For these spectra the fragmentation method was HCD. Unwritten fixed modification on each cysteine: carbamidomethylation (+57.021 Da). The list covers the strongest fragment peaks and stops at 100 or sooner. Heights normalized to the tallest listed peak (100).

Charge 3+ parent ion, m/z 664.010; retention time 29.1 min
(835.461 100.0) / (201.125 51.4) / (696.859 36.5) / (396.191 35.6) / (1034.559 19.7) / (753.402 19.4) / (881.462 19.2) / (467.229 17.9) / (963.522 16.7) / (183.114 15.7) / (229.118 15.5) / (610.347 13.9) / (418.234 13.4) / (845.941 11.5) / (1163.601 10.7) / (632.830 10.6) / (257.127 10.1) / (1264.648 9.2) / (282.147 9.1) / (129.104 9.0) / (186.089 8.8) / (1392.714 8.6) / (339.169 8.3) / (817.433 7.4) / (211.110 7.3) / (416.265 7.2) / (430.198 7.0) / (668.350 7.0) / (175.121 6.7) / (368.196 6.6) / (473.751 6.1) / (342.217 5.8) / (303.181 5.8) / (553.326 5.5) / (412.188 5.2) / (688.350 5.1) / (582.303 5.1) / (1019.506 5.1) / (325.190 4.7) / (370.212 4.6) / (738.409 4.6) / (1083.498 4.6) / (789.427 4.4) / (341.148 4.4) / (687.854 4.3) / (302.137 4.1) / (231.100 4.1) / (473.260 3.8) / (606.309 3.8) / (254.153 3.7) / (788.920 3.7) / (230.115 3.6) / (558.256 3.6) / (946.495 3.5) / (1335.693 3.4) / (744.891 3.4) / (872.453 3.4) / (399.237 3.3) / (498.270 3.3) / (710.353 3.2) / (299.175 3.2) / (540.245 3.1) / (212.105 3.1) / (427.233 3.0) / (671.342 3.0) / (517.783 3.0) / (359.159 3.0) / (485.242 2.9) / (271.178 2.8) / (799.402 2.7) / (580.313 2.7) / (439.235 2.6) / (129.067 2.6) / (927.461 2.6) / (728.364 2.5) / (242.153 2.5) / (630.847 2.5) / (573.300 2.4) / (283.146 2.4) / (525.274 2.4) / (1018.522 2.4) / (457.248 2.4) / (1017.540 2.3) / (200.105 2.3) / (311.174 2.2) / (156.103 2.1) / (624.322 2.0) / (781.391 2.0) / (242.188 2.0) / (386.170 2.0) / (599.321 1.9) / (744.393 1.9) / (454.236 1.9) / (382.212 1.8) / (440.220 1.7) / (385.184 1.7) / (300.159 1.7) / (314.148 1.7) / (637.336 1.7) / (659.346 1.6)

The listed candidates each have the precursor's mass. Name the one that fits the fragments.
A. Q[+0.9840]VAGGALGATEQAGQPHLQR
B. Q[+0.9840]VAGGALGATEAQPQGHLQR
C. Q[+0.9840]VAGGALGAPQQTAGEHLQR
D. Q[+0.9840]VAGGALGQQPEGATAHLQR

Answer: B
How many b and y ions does each candidate match? 24 for A, 27 for B, 18 for C and 17 for D.

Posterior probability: 0.99
Fragment matches:
y1: 175.121
y2: 303.181
y3: 416.265
y4: 553.326
y5: 610.347
y6: 738.409
y7: 835.461
y7++: 418.234
y8: 963.522
y9: 1034.559
y9++: 517.783
y10: 1163.601
y10++: 582.303
y11: 1264.648
y11++: 632.830
y12: 1335.693
y12++: 668.350
y13: 1392.714
y13++: 696.859
y14++: 753.402
y15++: 788.920
y16++: 817.433
y17++: 845.941
y18++: 881.462
b2: 229.118
b3: 300.159
b6: 485.242
y3-NH3: 399.237
y8-NH3: 946.495
y8-NH3++: 473.751
y9-NH3: 1017.540
y10-H2O++: 573.300
y11-NH3++: 624.322
y12-H2O++: 659.346
y13-H2O++: 687.854
y13-NH3++: 688.350
y14-H2O++: 744.393
y14-NH3++: 744.891
y18-H2O++: 872.453
b2-H2O: 211.110
b3-H2O: 282.147
b4-H2O: 339.169
b5-H2O: 396.191
b6-H2O: 467.229
b7-H2O: 580.313
b8-H2O: 637.336
a2: 201.125
a6: 457.248
internal AG: 129.067
internal QG: 186.089
internal AQ: 200.105
internal GAT-H2O: 212.105
internal GAT: 230.115
internal TE: 231.100
internal LQ: 242.153
internal AGGA: 257.127
internal GGAL: 299.175
internal ATE: 302.137
internal GATE: 359.159
internal TEAQ: 430.198
y15++ isotope: 789.427